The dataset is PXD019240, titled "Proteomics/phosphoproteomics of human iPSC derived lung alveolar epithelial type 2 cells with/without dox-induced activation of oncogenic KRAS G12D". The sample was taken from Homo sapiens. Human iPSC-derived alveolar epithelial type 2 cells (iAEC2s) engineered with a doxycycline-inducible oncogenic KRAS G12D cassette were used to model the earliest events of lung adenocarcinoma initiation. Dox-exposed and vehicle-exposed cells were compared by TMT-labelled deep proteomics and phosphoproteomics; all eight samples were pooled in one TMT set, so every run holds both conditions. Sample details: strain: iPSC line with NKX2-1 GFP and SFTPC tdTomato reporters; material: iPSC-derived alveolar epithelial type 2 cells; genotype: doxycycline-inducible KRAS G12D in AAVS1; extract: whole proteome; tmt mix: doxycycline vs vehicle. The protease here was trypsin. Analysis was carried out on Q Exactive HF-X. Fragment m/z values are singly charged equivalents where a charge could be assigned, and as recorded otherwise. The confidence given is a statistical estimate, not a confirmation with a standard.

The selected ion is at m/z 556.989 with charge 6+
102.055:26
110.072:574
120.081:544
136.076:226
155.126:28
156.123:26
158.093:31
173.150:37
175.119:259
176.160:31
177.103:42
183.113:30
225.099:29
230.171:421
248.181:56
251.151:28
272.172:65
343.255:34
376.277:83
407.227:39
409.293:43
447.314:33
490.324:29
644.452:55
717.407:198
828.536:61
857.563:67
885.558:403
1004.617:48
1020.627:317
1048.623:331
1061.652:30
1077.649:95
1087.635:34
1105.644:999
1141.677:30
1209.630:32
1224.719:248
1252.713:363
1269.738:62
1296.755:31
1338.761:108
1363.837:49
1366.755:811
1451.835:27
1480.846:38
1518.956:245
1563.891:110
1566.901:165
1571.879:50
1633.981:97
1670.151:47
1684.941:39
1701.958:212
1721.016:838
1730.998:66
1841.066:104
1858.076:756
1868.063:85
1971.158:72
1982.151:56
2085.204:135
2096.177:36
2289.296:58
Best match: [TMT6plex]-K[TMT6plex]GPSGYGFNLHSDK[TMT6plex]SK[TMT6plex]PGQFIR
Est. probability: 99%
Elemental formula: C141[13C]16H246N36[15N]4O39; Matched intensity: 82%; Taxon: Homo sapiens; Measured neutral mass: 3335.890 Da
Marked peaks: y1 +R (175.119) | y6 (717.407) | y9 +K[TMT6plex]SK[TMT6plex] (1518.956) | y10 +D (1633.981) | y11 +S (1721.016) | y12 +H (1858.076) | y13 +L (1971.158) | y14 +N (2085.204) | y16 +GF (2289.296) | b2 +[TMT6plex]-K[TMT6plex]G (644.452) | b4 +PS (828.536) | b5 +G (885.558) | b6 +Y (1048.623) | b7 +G (1105.644) | b8 +F (1252.713) | b9 +N (1366.755) | b19(2+) (1451.835) | y1-NH3 (158.093) | b7-H2O (1087.635) | a5 (857.563) | a6 (1020.627) | a7 (1077.649) | a8 (1224.719) | a9 (1338.761) | HS internal (225.099) | LH internal (251.151) | imm. H (110.072) | imm. F (120.081) | imm. Y (136.076) | cleaved tag (230.171)